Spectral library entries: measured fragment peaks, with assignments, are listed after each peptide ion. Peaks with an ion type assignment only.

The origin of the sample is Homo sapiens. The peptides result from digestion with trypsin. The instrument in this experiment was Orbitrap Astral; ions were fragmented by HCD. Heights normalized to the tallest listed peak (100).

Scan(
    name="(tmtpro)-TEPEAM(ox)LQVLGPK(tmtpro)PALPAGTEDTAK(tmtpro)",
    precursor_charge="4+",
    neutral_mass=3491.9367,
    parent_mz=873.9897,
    moz=np.array([305.213, 451.317, 522.361, 530.360, 535.304, 587.384, 597.318, 700.470, 738.424, 761.400, 832.435, 979.473, 1002.582, 1025.534, 1031.094, 1193.632, 1255.684, 1474.797]),
    abundance=np.array([28, 64, 49, 35, 87, 67, 52, 27, 84, 81, 94, 100, 46, 28, 38, 68, 25, 38]),
    annotation=["cleaved tag", "y1", "y2", "int(PK(tmtpro))", "b2", "int(GPK(tmtpro))", "y9++", "int(LGPK(tmtpro))", "y4", "b4", "b5", "b6", "y14++", "y7", "y15++", "y9", "b9-CH4SO", "y12"]
)
Assignment confidence: 0.99

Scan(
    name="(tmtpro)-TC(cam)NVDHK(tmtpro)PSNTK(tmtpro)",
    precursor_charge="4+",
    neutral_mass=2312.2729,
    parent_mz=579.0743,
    moz=np.array([110.071, 305.213, 406.261, 425.755, 451.320, 516.247, 516.753, 552.371, 566.294, 570.364, 666.409, 680.334, 732.406, 779.404, 850.495, 894.435]),
    abundance=np.array([78, 100, 32, 21, 33, 14, 15, 21, 16, 14, 19, 19, 15, 20, 59, 54]),
    annotation=["Imm-H", "cleaved tag", "b1", "y5++", "y1", "b6++", "b6++ 13C", "y2", "b2", "int(HK(tmtpro))", "y3", "b3", "b7++", "b4", "y5", "b5"]
)
Assignment confidence: 0.99